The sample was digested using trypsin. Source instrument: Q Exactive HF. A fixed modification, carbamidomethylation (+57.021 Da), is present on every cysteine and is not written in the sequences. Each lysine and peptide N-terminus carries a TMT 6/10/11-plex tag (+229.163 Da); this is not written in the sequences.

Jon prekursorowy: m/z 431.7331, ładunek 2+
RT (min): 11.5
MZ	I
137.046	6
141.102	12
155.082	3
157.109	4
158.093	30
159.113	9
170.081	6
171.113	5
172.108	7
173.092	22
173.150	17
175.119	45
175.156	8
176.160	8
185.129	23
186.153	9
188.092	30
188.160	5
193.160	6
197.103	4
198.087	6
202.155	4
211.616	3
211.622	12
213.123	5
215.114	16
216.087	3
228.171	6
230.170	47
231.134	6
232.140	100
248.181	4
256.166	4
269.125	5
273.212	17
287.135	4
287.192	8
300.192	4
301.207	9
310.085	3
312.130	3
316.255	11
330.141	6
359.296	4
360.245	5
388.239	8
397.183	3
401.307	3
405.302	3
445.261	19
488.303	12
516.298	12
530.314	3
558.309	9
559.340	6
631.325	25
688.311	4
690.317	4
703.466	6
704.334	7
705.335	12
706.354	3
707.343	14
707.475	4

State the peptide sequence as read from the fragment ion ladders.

Precursor (2+) at m/z 431.7331: neutral mass 861.452 Da.

Reading the b ions from the N-terminus, with a proton (1.007) as the start:
b1 287.192: +286.185 = G with the terminal +229.16
b2 388.239: +101.047 = T
b3 445.261: +57.022 = G
b4 516.298: +71.037 = A
b5 631.325: +115.027 = D
Last b ion to whole peptide (MH+, less water): 213.12 = a gap consistent with G + R, or N + V

These singly charged ions give only part of the sequence: GTGAD[213.12].

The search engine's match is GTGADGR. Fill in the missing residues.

213.12 = GR (calculated 213.123)
Its calculated mass is 861.451 Da, and the precursor gives 861.452.

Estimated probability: 0.98
Matched peaks:
157.109,y1-H2O
158.093,y1-NH3
175.119,y1
215.114,y2-NH3
230.170,intact tag
232.140,y2
287.192,b1
330.141,y3-NH3
360.245,a2
388.239,b2
445.261,b3
488.303,a4
516.298,b4
631.325,b5